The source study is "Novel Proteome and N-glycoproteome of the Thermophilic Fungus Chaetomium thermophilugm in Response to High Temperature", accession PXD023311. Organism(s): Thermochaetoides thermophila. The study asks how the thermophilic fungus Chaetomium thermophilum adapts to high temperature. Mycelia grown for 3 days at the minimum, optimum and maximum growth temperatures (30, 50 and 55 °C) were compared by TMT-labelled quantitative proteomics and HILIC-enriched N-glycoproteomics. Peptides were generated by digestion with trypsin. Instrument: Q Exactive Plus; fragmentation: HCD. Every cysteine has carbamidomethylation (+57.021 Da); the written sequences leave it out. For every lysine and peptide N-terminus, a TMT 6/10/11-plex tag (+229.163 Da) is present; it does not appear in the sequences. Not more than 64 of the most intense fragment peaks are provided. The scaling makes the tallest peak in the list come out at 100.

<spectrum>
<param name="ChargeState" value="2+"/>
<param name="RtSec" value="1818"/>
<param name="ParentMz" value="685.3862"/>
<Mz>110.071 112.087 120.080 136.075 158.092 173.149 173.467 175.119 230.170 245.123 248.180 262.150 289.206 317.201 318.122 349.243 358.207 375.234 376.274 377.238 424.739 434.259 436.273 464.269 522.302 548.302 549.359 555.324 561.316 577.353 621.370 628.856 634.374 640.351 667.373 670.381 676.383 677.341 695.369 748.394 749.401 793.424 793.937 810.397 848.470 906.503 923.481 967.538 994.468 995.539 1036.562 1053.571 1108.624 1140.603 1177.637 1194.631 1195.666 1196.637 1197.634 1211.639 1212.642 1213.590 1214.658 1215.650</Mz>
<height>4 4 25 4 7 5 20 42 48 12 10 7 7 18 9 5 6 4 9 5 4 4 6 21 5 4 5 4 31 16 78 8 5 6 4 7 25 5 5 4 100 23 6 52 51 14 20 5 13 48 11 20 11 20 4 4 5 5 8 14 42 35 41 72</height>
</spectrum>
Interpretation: SFIGDVFISR
Estimated probability: 99%
Next best: n/a
Mods: only the fixed ones | Monoisotopic mass: 1368.7604 Da | Precursor mass error: -1.9 ppm | Intensity explained: 55% | Bond coverage: 9 of 9 | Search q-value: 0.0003 | Order not fixed by the main ion series: none
Assigned peaks:
* 749.401 = b5
* 621.370 = y5
* 848.470 = b6
* 995.539 = b7
* 230.170 = whole tag
* 175.119 = y1
* 120.080 = Imm-F
* 676.383 = precursor-H2O^2
* 793.424 = y7
* 464.269 = b2
* 1053.571 = y9
* 317.201 = b1
* 577.353 = b3
* 906.503 = y8
* 245.123 = y2-NH3
* 1108.624 = b8
* 158.092 = y1-NH3
* 289.206 = a1
* 262.150 = y2
* 358.207 = y3-NH3
* 436.273 = a2
* 634.374 = b4
* 522.302 = y4
* 549.359 = a3
* 967.538 = a7
* 112.087 = Imm-R-NH3
* 375.234 = y3
* 1177.637 = b9-H2O
Likely interfering peptide: FGNFDILCR (2+), giving b2 434.259, b3 548.302, y4 561.316, b4 695.369, b5 810.397, b6 923.481, b7 1036.562